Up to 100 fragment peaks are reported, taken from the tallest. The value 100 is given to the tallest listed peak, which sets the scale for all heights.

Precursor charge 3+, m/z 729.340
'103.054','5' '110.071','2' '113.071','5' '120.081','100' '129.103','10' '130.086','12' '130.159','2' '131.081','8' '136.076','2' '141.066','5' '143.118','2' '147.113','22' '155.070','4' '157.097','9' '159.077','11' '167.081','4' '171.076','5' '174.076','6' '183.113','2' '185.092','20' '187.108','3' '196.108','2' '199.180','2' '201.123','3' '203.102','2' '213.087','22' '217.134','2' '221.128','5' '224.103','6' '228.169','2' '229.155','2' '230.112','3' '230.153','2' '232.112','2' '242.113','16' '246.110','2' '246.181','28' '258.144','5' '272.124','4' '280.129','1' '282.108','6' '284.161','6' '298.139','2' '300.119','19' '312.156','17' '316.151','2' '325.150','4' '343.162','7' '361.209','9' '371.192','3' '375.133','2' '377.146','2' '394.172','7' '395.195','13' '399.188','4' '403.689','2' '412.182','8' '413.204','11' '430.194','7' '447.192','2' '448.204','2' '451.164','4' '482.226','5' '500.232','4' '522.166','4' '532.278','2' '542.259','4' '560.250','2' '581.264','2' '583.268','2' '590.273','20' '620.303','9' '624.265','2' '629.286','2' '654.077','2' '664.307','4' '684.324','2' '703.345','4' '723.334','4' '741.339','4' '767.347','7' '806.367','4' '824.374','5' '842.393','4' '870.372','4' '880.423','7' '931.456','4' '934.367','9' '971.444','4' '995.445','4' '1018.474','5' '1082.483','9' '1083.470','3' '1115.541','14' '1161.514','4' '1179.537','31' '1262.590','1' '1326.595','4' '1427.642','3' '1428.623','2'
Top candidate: GTTTSPDVTFPSDLM[Oxidation]C[Carbamidomethyl]VDVK, 99%
PTMs: oxidation on M15 and carbamidomethylation on C16; Molecular formula: C92H148N22O35S2; Monoisotopic mass: 2184.9919 Da; Bond coverage: 13 of 19; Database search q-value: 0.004; Neutral mass: 2184.998 Da
Annotated peaks: 147.11 (y1); 246.18 (y2); 361.21 (y3); 620.30 (y5); 767.35 (y6); 880.42 (y7); 995.45 (y8); 1082.48 (y9); 1179.54 (y10); 590.27 (y10(2+)); 1326.60 (y11); 1427.64 (y12); 159.08 (b2); 448.20 (b5); 129.10 (y1-H2O); 130.09 (y1-NH3); 228.17 (y2-H2O); 229.16 (y2-NH3); 703.35 (y6-CH4SO); 931.46 (y8-CH4SO); 1115.54 (y10-CH4SO); 1161.51 (y10-H2O); 581.26 (y10-H2O(2+)); 141.07 (b2-H2O); 242.11 (b3-H2O); 343.16 (b4-H2O); 430.19 (b5-H2O); 741.34 (b8-H2O); 842.39 (b9-H2O); 131.08 (a2); 723.33 (parent-H2O(3+)); 157.10 (int. SP-CO); 167.08 (int. SP-H2O); 183.11 (int. VT-H2O); 185.09 (int. SP); 201.12 (int. VT); 203.10 (int. TT); 213.09 (int. PD); 282.11 (int. SPD-H2O); 298.14 (int. DVT-H2O); 300.12 (int. SPD); 312.16 (int. PDV); 316.15 (int. DVT); 375.13 (int. C[Carbamidomethyl]VD); 399.19 (int. SPDV); 413.20 (int. PDVT); 522.17 (int. M[Oxidation]C[Carbamidomethyl]VD); 120.08 (immonium F)

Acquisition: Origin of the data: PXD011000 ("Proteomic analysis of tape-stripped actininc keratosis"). Sample species: Homo sapiens. The study evaluates tape stripping of the stratum corneum as a non-invasive way to profile the skin proteome in actinic keratosis. Tape strips from lesional and normal skin of five patients were analysed by label-free LC-MS/MS, each in two technical replicate injections. Recorded for this sample: material: skin stratum corneum (tape strip); clinical group: normal skin. Proteins were digested with trypsin. Precursors were fragmented using HCD; instrument: Q Exactive.